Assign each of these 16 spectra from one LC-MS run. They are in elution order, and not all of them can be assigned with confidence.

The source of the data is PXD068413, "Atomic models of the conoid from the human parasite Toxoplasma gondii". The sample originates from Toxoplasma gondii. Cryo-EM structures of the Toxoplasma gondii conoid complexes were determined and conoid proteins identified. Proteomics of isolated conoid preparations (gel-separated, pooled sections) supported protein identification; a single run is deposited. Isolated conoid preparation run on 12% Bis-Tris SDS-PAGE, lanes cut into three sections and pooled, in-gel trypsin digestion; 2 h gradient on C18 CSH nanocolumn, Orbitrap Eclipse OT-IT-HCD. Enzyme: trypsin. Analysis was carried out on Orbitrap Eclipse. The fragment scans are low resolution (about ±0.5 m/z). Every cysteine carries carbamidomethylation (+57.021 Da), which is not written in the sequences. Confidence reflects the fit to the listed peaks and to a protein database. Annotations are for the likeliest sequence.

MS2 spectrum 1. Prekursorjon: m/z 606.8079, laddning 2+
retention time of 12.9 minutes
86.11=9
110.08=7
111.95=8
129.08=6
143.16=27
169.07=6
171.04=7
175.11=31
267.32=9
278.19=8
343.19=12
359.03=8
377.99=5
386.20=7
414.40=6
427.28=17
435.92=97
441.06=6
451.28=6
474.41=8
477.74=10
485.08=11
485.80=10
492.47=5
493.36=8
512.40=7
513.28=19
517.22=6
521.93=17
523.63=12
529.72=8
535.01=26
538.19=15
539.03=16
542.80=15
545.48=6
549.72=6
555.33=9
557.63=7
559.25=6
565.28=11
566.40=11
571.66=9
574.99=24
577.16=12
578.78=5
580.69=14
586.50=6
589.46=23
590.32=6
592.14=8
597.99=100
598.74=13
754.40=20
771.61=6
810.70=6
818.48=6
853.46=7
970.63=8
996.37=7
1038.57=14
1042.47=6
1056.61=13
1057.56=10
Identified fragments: none made
Match: none found

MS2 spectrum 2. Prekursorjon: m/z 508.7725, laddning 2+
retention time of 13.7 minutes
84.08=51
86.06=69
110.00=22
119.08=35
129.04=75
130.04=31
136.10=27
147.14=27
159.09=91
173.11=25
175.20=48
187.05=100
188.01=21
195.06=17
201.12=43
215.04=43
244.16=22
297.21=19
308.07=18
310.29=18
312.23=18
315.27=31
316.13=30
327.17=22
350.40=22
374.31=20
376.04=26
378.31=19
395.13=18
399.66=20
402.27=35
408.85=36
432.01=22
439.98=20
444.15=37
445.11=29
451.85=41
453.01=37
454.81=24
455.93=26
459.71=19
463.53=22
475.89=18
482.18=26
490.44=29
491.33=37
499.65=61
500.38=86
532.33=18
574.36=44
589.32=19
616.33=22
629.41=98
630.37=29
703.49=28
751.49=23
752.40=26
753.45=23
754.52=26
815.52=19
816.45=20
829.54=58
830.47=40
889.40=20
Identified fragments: 175.20 = y1 +R; 374.31 = y3 +AK; 574.36 = y5 +EA; 703.49 = y6 +E; 816.45 = y7 +L; 408.85 = y7²⁺; 201.12 = b2 +EA; 173.11 = a2; 499.65 = parent-H2O²⁺; 86.06 = immonium L/I
Match: EALEEAAKR (highly likely)
Mass error: +0.6 ppm

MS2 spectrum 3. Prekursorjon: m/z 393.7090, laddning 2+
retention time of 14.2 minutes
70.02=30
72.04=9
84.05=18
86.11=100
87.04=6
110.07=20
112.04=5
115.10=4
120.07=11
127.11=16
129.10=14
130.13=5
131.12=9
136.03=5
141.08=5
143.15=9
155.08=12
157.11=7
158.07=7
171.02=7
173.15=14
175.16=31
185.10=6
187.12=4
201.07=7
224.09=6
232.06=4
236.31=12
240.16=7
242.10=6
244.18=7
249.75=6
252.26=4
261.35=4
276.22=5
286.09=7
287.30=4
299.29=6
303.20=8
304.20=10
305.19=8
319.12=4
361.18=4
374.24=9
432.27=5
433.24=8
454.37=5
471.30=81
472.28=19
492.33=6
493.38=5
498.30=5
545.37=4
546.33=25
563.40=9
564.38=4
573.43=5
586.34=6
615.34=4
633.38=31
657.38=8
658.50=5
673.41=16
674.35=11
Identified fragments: 175.16 = y1 +R; 232.06 = y2 +G; 303.20 = y3 +A; 374.24 = y4 +A; 471.30 = y5 +P; 236.31 = y5²⁺; 586.34 = y6 +D; 673.41 = y7 +S; 201.07 = b2 +IS; 157.11 = y1-H2O; 158.07 = y1-NH3; 454.37 = y5-NH3; 173.15 = a2; 70.02 = immonium P; 472.28 = y5 M+1
Match: ISDPAAGR (almost certain)
Mass error: +0.4 ppm

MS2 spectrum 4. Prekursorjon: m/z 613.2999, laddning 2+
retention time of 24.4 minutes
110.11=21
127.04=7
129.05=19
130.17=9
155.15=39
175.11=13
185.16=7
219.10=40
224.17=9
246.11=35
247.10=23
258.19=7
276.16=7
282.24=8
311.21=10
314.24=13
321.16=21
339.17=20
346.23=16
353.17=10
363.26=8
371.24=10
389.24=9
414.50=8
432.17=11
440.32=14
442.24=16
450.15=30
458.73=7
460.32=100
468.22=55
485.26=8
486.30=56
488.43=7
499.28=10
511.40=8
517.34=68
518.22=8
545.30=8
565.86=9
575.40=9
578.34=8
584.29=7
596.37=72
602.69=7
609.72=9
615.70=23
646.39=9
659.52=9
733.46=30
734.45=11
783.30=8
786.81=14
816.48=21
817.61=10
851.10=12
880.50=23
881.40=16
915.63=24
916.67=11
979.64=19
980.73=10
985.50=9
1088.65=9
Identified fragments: 175.11 = y1 +R; 246.11 = y2 +A; 575.40 = y5 +TLD; 646.39 = y6 +A; 733.46 = y7 +S; 880.50 = y8 +M(ox); 979.64 = y9 +V; 346.23 = b3 +M(ox)VV; 219.10 = a2; 734.45 = y7 M+1; 881.40 = y8 M+1; 980.73 = y9 M+1
Match: M(ox)VVM(ox)SATLDAR (highly likely)
Mass error: +0.8 ppm

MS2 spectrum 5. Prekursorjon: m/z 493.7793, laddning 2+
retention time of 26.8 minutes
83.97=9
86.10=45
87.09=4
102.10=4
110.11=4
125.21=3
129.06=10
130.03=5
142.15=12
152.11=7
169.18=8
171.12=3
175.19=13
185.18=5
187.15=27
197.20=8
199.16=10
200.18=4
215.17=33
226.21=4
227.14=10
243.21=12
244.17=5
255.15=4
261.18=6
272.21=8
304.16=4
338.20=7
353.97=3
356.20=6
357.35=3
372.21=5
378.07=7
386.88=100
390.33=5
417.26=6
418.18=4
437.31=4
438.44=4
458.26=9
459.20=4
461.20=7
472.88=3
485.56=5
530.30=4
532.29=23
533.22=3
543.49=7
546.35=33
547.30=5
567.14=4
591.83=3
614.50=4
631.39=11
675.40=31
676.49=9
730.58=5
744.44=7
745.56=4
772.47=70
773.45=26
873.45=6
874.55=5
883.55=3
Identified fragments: 261.18 = y2 +NK; 390.33 = y3 +E; 461.20 = y4 +A; 532.29 = y5 +A; 631.39 = y6 +V; 744.44 = y7 +L; 243.21 = b2 +EL; 356.20 = b3 +L; 129.06 = y1-H2O; 372.21 = y3-H2O; 338.20 = b3-H2O; 437.31 = b4-H2O; 102.10 = a1; 215.17 = a2; 86.10 = immonium L/I; 533.22 = y5 M+1; 745.56 = y7 M+1
Match: ELLVAAENK (highly likely)
Mass error: -0.4 ppm

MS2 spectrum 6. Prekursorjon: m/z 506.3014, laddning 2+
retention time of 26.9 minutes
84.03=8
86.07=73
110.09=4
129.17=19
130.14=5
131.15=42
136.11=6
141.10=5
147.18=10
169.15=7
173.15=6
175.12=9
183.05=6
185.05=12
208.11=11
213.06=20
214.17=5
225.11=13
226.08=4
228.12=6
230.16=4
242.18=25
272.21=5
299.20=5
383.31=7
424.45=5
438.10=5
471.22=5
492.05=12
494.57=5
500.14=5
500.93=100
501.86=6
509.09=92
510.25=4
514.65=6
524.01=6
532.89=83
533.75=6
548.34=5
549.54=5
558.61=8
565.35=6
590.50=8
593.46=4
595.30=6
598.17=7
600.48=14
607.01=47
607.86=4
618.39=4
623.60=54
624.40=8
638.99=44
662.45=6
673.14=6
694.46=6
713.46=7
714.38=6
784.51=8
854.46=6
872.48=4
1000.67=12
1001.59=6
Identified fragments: 175.12 = y1 +R; 272.21 = y2 +P; 500.93 = y4 +TQ; 600.48 = y5 +V; 713.46 = y6 +I; 784.51 = y7 +A; 228.12 = b2 +LN; 299.20 = b3 +A; 383.31 = y3-NH3; 242.18 = y4-H2O²⁺; 595.30 = b6-NH3; 501.86 = y4 M+1
Match: LNAIVTQPR (more likely than not)

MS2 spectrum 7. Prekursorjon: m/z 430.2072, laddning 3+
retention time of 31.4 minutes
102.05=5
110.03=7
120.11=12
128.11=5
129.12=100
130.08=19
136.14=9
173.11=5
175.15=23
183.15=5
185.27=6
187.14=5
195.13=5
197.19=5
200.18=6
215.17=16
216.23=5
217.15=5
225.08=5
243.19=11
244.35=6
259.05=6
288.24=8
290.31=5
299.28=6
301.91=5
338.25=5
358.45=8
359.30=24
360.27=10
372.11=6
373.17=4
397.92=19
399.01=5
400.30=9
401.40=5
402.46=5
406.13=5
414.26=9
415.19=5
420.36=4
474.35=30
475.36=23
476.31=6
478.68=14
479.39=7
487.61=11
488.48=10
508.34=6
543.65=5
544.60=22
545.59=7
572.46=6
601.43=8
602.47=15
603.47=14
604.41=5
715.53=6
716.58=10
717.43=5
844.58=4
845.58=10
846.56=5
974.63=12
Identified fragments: none made
Match: unknown

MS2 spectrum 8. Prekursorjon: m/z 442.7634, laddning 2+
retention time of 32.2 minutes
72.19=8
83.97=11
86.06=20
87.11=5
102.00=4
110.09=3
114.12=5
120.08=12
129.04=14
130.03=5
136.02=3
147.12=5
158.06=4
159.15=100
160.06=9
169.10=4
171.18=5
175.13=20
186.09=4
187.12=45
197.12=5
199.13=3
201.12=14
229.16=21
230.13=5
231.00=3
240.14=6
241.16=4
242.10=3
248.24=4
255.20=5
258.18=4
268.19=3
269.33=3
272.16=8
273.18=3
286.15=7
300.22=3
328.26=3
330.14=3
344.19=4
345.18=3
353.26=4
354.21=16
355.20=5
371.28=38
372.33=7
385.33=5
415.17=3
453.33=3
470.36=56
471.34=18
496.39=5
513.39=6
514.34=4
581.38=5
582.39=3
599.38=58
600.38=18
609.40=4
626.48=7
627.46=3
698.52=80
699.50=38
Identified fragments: 175.13 = y1 +R; 371.28 = y3 +PV; 470.36 = y4 +V; 599.38 = y5 +E; 698.52 = y6 +V; 187.12 = b2 +SV; 286.15 = b3 +V; 415.17 = b4 +E; 514.34 = b5 +V; 353.26 = y3-H2O; 354.21 = y3-NH3; 453.33 = y4-NH3; 581.38 = y5-H2O; 169.10 = b2-H2O; 268.19 = b3-H2O; 496.39 = b5-H2O; 159.15 = a2; 258.18 = a3; 72.19 = immonium V; 355.20 = y3-NH3 M+1; 372.33 = y3 M+1; 471.34 = y4 M+1; 600.38 = y5 M+1; 699.50 = y6 M+1
Match: SVVEVPVR (highly likely)
Mass error: -0.5 ppm

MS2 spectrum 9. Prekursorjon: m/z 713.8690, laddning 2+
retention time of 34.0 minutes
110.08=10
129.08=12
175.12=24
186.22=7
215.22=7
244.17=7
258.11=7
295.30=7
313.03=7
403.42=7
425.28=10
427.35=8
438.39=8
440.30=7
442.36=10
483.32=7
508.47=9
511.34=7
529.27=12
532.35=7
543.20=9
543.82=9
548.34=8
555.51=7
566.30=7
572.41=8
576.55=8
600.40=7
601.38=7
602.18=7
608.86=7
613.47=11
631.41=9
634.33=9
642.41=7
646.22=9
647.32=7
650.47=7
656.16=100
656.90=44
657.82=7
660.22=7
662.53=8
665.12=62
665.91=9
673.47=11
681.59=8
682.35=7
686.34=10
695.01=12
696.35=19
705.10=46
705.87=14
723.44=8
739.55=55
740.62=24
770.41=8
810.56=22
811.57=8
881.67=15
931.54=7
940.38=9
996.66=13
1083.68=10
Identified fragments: 175.12 = y1 +R; 442.36 = y4 +PGL; 642.41 = y6 +LS; 739.55 = y7 +P; 810.56 = y8 +A; 881.67 = y9 +A; 996.66 = y10 +D; 1083.68 = y11 +S; 425.28 = y4-NH3; 511.34 = y5-H2O; 529.27 = b6-NH3; 600.40 = b7-NH3; 705.10 = parent-H2O²⁺; 740.62 = y7 M+1; 811.57 = y8 M+1
Match: AASNSDAAPLSPGLR (almost certain)
Mass error: +1.6 ppm

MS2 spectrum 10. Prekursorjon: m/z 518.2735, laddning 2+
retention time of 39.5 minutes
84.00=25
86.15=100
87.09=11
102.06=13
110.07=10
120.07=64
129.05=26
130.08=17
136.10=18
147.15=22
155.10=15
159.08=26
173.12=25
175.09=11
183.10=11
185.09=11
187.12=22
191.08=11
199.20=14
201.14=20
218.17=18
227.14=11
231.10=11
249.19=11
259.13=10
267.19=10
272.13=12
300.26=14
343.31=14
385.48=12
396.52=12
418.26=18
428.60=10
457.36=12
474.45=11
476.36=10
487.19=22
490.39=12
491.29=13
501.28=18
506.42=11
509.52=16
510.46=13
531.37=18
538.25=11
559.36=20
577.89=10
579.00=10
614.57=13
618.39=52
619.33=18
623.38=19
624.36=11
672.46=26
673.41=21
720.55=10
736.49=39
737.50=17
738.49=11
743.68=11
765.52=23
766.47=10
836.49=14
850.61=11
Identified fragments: 147.15 = y1 +K; 476.36 = y4 +VET; 623.38 = y5 +M(ox); 736.49 = y6 +L; 187.12 = b2 +DA; 300.26 = b3 +I; 129.05 = y1-H2O; 159.08 = a2; 272.13 = a3; 509.52 = parent-H2O²⁺; 86.15 = immonium L/I; 737.50 = y6 M+1
Match: DAILM(ox)VETK (highly likely)
Mass error: +0.6 ppm

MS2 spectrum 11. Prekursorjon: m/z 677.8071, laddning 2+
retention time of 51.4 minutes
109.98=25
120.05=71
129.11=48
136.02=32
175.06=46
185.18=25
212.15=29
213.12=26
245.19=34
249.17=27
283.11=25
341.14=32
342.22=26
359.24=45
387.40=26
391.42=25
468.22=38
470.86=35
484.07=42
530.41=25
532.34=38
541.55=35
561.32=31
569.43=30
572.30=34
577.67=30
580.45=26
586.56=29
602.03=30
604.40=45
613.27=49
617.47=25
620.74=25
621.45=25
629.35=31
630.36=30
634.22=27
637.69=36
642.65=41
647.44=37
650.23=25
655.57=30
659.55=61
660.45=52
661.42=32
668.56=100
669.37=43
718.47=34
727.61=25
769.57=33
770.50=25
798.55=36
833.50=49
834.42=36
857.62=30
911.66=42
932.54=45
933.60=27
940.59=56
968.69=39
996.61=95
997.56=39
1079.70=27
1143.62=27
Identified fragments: 175.06 = y1 +R; 532.34 = y4 +M(ox)PI; 647.44 = y5 +D; 718.47 = y6 +A; 833.50 = y7 +D; 996.61 = y8 +Y; 1143.62 = y9 +F; 572.30 = y9²⁺; 212.15 = b2 +NP; 359.24 = b3 +F; 668.56 = parent-H2O²⁺; 120.05 = immonium F; 136.02 = immonium Y; 997.56 = y8 M+1
Match: NPFYDADM(ox)PIR (highly likely)
Mass error: -2.0 ppm

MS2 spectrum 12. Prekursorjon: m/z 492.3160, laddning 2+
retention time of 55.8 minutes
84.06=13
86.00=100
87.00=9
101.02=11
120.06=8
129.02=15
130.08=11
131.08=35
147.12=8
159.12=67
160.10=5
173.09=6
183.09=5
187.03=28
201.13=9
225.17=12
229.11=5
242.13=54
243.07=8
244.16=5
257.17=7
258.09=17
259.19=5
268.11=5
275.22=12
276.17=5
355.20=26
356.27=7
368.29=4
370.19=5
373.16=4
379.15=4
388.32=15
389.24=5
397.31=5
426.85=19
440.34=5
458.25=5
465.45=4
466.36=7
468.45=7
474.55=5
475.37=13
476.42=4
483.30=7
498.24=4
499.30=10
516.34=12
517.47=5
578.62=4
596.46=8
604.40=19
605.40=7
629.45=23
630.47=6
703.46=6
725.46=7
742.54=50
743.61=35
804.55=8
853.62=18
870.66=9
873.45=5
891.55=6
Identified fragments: 147.12 = y1 +K; 275.22 = y2 +Q; 388.32 = y3 +L; 516.34 = y4 +Q; 629.45 = y5 +L; 742.54 = y6 +L; 870.66 = y7 +Q; 242.13 = b2 +LQ; 355.20 = b3 +L; 468.45 = b4 +L; 596.46 = b5 +Q; 257.17 = y2-H2O; 258.09 = y2-NH3; 370.19 = y3-H2O; 499.30 = y4-NH3; 725.46 = y6-NH3; 853.62 = y7-NH3; 225.17 = b2-NH3; 440.34 = a4; 356.27 = b3 M+1; 389.24 = y3 M+1; 517.47 = y4 M+1; 630.47 = y5 M+1
Match: LQLLQLQK (almost certain)
Mass error: -0.1 ppm

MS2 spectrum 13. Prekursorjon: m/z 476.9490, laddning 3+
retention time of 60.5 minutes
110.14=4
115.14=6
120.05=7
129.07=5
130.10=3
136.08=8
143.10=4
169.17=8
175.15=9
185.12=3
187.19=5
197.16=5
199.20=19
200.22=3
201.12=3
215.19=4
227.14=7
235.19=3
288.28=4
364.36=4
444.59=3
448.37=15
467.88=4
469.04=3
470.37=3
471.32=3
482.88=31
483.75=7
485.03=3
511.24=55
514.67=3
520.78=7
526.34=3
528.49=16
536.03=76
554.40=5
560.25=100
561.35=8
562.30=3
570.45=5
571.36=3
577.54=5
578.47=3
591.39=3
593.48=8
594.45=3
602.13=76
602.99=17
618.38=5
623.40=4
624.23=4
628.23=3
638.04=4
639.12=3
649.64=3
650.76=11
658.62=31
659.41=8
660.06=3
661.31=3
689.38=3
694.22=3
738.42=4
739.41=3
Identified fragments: none made
Match: not identified

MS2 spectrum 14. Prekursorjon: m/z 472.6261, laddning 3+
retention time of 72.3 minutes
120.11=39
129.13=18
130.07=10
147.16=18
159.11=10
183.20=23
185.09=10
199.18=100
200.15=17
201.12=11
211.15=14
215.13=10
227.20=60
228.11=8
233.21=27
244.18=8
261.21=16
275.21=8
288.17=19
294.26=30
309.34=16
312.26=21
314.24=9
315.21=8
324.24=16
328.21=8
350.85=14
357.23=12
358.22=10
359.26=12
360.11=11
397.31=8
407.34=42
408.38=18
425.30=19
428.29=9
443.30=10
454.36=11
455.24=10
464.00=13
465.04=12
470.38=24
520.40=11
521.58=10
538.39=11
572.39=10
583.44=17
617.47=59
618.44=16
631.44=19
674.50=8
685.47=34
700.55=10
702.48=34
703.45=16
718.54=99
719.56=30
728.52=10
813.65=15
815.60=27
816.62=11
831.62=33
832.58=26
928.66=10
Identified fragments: 147.16 = y1 +K; 275.21 = y2 +K; 631.44 = y5 +NEL; 702.48 = y6 +A; 815.60 = y7 +L; 928.66 = y8 +I; 397.31 = y10³⁺ +FL; 211.15 = b2-NH3; 357.23 = b3-H2O; 470.38 = b4-H2O; 583.44 = b5-H2O; 120.11 = immonium F; 703.45 = y6 M+1; 816.62 = y7 M+1
Match: QVFLILANELKK (almost certain)
Mass error: +1.2 ppm

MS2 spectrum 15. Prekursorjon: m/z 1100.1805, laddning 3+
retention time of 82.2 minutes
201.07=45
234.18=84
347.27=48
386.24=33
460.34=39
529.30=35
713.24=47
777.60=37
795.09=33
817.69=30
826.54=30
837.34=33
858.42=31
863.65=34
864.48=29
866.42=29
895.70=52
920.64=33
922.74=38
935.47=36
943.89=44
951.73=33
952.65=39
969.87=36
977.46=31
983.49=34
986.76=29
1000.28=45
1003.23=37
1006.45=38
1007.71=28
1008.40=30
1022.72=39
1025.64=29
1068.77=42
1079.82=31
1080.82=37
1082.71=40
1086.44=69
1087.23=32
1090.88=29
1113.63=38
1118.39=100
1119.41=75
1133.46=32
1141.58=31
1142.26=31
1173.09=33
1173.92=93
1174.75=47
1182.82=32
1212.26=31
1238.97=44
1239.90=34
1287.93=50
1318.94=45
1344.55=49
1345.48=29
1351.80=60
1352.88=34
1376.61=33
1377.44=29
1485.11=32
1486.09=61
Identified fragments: none made
Match: unidentified

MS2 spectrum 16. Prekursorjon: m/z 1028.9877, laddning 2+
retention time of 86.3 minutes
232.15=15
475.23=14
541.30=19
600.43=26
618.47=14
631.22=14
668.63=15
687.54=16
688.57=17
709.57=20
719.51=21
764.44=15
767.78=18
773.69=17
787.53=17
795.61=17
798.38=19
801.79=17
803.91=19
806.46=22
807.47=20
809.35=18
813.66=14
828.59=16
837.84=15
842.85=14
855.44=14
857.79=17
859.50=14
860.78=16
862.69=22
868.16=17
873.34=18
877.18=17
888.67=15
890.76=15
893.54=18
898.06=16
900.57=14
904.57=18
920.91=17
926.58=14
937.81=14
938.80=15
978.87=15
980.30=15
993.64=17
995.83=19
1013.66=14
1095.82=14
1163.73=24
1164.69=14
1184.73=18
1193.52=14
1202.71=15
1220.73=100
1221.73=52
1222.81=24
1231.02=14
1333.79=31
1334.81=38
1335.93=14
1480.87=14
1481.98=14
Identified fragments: none made
Match: unassigned